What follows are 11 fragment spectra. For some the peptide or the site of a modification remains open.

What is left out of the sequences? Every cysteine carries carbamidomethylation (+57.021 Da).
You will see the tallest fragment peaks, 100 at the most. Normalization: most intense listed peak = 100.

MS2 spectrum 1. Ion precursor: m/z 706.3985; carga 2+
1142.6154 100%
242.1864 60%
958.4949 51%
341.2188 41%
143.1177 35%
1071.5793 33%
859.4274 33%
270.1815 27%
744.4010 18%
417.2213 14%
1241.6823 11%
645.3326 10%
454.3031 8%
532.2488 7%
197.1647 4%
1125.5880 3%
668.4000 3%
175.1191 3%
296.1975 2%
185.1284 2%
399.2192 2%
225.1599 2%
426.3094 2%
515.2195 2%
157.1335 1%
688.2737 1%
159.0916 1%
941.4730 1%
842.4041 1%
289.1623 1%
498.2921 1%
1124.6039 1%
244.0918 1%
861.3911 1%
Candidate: none found
Measured neutral mass: 1410.782 Da

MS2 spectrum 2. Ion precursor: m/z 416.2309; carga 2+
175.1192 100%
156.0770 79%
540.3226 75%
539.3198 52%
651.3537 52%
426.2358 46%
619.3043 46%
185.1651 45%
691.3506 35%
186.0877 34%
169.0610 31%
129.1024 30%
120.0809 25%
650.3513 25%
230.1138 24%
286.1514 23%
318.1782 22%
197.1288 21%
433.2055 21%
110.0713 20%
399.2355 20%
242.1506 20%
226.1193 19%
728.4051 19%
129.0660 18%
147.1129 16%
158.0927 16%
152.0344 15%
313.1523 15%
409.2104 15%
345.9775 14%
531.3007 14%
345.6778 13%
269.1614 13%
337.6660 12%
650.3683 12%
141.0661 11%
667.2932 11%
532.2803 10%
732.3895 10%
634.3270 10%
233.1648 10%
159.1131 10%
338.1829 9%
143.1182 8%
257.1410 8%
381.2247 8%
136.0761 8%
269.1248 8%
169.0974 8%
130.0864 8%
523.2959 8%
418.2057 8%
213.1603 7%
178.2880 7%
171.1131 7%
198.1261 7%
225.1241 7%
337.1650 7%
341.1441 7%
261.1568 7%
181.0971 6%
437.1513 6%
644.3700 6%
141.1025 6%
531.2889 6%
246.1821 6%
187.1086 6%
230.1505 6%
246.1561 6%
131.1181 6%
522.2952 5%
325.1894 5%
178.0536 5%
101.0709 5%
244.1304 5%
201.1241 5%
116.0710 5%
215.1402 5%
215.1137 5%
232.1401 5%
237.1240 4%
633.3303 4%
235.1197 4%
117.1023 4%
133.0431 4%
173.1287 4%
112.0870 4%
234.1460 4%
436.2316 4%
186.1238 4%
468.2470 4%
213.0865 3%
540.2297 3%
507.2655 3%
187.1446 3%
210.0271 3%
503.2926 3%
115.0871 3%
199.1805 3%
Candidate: VLSVDGNK (confidence 90%)
Error: -3.0 ppm
Measured neutral mass: 830.447 Da
Fragment ions:
mz,ion
147.1129,y1
261.1568,y2
318.1782,y3
433.2055,y4
619.3043,y6
732.3895,y7
213.1603,b2
129.1024,y1-H2O
130.0864,y1-NH3
244.1304,y2-NH3
185.1651,a2

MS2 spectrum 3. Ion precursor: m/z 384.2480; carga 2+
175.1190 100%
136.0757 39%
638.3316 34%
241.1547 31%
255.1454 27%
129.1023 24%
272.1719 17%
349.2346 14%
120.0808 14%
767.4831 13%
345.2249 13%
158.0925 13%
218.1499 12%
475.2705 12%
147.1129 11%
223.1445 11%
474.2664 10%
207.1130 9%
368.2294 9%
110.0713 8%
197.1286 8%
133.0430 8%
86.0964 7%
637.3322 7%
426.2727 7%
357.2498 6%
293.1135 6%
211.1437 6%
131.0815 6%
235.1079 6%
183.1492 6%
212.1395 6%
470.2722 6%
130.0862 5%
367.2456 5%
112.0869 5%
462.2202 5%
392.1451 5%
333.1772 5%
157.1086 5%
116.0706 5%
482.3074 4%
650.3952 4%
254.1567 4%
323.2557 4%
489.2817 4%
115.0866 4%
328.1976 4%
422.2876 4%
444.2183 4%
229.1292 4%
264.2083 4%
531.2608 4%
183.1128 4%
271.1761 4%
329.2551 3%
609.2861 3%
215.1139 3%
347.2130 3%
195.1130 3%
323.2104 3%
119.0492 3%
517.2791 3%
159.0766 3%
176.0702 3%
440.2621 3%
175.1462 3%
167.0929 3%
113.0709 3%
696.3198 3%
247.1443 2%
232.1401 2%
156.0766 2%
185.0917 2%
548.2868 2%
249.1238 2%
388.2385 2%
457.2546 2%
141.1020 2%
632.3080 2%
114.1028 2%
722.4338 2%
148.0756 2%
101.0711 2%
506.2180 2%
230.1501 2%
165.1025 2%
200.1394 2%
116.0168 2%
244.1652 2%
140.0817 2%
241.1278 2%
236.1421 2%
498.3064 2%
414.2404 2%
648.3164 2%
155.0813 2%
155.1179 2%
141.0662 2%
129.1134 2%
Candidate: no confident match
Measured neutral mass: 766.481 Da

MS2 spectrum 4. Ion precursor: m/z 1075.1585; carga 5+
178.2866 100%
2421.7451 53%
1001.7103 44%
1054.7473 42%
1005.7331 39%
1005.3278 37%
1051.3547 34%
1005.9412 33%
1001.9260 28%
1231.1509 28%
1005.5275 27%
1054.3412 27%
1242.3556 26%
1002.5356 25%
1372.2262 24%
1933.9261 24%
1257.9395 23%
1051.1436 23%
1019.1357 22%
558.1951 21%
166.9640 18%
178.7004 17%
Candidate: unknown
Measured neutral mass: 5370.756 Da

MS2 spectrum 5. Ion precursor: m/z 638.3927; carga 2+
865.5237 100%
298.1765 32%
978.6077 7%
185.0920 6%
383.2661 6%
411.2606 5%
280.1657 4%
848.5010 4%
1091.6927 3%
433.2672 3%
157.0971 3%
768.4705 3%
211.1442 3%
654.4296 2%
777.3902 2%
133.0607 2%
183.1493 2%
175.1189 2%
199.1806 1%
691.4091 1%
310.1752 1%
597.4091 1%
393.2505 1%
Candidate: not identified
Measured neutral mass: 1274.771 Da

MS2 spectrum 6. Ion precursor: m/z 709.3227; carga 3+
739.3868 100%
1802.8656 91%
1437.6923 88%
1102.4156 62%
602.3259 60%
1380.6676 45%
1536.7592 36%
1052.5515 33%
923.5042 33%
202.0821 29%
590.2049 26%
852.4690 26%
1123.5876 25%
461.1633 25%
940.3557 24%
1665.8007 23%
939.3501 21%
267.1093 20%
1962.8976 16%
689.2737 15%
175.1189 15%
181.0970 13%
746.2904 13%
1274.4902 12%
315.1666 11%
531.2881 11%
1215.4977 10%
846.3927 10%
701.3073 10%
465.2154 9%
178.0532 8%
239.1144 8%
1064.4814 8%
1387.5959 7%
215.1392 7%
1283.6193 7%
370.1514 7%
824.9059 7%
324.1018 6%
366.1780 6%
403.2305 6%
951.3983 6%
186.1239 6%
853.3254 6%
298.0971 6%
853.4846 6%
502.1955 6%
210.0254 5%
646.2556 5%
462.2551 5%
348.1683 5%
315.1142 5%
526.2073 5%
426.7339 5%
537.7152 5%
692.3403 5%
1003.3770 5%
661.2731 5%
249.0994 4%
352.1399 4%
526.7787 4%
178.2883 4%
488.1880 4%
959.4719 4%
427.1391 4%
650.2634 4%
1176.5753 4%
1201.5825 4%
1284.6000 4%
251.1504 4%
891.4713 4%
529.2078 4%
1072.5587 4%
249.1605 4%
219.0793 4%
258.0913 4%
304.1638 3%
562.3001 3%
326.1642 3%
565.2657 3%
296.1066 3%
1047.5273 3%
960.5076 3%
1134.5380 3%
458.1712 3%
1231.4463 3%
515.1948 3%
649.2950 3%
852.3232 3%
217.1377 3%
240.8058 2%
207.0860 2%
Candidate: YCHEVGPCAEALHAQVER (confidence 99%)
Error: -0.3 ppm
Measured neutral mass: 2124.946 Da
Fragment ions:
mz,ion
175.1189,y1
304.1638,y2
403.2305,y3
531.2881,y4
602.3259,y5
739.3868,y6
852.4690,y7
426.7339,y7²⁺
923.5042,y8
462.2551,y8²⁺
1052.5515,y9
526.7787,y9²⁺
1123.5876,y10
562.3001,y10²⁺
1283.6193,y11
1380.6676,y12
1437.6923,y13
1536.7592,y14
1665.8007,y15
1802.8656,y16
1962.8976,y17
324.1018,b2
461.1633,b3
590.2049,b4
689.2737,b5
746.2904,b6
1003.3770,b8
502.1955,b8²⁺
537.7152,b9²⁺
1274.4902,b11
1387.5959,b12
296.1066,a2
661.2731,a5
239.1144,HE-CO internal
249.0994,HE-H2O internal
251.1504,LH internal
258.0913,PC internal
267.1093,HE internal
298.0971,CH internal
315.1142,GPC internal
348.1683,HEV-H2O internal
366.1780,HEV internal
427.1391,CHE internal
458.1712,PCAE internal
526.2073,CHEV internal
529.2078,PCAEA internal

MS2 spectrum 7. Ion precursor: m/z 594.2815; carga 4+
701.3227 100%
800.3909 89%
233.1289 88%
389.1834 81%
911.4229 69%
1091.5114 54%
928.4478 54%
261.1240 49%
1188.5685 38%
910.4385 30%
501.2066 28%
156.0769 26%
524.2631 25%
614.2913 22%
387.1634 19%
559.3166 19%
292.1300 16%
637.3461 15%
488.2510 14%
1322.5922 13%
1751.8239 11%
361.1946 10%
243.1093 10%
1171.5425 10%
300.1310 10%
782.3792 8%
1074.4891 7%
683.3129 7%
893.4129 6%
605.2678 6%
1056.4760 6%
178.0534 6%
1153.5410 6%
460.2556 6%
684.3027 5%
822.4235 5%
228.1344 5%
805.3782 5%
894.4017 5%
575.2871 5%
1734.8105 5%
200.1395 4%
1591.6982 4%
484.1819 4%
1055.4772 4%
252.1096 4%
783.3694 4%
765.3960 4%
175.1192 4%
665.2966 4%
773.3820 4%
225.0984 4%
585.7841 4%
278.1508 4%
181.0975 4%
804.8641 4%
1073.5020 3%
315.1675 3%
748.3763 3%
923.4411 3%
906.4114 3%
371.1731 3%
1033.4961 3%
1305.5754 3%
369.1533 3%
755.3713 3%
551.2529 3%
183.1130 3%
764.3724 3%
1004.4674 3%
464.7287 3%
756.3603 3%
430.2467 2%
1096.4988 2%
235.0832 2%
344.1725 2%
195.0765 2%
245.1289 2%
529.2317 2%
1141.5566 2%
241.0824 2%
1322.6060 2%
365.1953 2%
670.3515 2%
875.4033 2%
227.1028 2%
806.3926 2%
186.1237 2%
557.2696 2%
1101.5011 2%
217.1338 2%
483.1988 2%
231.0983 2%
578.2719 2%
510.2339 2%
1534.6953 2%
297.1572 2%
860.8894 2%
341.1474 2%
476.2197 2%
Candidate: EELNHPFGKPENCGQIYWR (confidence 99%)
Error: +0.4 ppm
Measured neutral mass: 2373.097 Da
Fragment ions:
mz,ion
175.1192,y1
361.1946,y2
524.2631,y3
637.3461,y4
765.3960,y5
822.4235,y6
1096.4988,y8
1322.5922,y10
1751.8239,y14
575.2871,b10²⁺
344.1725,y2-NH3
748.3763,y5-NH3
1305.5754,y10-NH3
1734.8105,y14-NH3
241.0824,b2-H2O
605.2678,b5-H2O
906.4114,b8-H2O
1534.6953,b13-H2O
1591.6982,b14-H2O
231.0983,a2

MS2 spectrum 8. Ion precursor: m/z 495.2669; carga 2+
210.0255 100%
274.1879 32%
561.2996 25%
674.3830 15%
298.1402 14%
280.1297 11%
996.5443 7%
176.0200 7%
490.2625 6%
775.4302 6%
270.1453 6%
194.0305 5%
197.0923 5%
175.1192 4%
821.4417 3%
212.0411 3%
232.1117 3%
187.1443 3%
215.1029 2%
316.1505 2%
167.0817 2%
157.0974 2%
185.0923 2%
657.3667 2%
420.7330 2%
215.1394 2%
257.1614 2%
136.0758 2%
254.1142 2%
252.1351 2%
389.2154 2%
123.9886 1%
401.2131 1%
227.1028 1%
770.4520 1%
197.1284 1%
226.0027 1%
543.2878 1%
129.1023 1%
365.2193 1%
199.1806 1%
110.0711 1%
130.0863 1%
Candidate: unidentified
Measured neutral mass: 988.519 Da

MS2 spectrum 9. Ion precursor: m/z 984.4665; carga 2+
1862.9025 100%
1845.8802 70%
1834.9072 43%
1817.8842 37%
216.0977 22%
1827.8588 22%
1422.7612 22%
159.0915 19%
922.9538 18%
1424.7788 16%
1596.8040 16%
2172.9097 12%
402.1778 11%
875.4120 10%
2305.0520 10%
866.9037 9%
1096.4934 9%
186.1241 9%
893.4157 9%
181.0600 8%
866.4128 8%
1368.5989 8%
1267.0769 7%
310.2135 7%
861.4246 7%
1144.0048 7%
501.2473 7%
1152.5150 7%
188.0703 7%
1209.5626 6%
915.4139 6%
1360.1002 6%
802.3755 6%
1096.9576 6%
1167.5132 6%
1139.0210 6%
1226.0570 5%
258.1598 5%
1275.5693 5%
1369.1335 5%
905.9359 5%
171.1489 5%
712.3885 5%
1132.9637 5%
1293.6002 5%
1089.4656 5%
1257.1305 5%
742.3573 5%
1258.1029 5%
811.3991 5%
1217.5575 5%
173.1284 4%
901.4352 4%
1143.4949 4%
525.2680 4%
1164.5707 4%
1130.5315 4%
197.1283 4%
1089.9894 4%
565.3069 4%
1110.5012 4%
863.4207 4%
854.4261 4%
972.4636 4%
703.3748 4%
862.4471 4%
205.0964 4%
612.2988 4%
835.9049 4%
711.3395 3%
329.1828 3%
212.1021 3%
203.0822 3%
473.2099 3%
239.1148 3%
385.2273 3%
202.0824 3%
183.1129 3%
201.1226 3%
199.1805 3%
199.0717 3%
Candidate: none found
Measured neutral mass: 1966.918 Da

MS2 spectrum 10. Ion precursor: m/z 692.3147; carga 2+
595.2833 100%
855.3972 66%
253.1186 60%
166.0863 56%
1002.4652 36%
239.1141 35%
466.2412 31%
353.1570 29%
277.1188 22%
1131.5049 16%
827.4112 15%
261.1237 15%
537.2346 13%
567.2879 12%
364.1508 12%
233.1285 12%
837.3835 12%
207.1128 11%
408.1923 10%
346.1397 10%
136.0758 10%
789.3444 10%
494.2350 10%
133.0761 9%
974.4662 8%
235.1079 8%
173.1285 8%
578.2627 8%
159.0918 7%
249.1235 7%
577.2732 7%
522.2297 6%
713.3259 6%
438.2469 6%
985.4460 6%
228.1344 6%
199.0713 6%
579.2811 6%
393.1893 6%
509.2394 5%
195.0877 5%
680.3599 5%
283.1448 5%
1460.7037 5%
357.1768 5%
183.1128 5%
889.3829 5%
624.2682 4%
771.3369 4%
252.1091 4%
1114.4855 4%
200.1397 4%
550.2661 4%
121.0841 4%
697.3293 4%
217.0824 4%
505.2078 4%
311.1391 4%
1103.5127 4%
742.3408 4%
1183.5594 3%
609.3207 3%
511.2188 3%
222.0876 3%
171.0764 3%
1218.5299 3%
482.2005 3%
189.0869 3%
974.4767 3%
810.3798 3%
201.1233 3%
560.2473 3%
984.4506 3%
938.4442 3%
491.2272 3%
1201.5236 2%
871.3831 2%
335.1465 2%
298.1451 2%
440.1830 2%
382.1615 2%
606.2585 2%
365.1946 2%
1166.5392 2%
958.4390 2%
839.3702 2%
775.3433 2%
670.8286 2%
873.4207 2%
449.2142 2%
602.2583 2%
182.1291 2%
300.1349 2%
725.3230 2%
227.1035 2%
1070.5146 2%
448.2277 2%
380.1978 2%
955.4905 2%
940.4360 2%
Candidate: unidentified
Measured neutral mass: 1382.615 Da

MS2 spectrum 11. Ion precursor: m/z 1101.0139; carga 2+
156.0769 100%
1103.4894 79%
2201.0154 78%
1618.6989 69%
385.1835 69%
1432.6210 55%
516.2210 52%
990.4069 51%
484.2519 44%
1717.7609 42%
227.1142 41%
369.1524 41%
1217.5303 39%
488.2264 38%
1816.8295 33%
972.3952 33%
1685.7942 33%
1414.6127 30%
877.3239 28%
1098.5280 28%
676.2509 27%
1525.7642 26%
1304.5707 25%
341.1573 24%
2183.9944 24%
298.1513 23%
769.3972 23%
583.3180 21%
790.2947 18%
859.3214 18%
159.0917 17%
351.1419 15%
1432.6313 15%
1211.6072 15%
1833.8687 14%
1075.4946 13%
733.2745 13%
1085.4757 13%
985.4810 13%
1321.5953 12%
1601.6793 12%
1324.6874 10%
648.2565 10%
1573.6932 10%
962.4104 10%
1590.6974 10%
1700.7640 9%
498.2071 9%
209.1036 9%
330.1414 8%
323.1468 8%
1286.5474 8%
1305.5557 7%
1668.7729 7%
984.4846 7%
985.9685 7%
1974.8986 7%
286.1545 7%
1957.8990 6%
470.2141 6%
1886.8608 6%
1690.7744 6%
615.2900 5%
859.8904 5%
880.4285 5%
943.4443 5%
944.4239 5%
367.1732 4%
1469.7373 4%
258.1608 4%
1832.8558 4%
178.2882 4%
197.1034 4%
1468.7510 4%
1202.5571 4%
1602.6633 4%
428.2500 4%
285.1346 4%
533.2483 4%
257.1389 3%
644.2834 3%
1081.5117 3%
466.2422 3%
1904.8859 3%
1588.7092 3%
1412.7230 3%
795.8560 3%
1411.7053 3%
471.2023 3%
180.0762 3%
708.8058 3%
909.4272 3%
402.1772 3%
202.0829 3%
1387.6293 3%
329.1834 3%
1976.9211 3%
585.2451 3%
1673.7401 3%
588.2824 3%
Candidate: unknown
Measured neutral mass: 2200.013 Da

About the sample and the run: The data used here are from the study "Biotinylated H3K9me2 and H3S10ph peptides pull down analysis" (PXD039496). The specimen is from Mus musculus. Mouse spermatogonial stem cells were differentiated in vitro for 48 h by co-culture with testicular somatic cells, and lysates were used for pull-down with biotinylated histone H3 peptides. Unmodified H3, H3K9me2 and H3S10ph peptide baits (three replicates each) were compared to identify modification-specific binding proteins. Proteolysis was carried out with trypsin. Measured on Orbitrap Fusion Lumos. Fragments with a clear isotope pattern were recalculated as singly charged ions.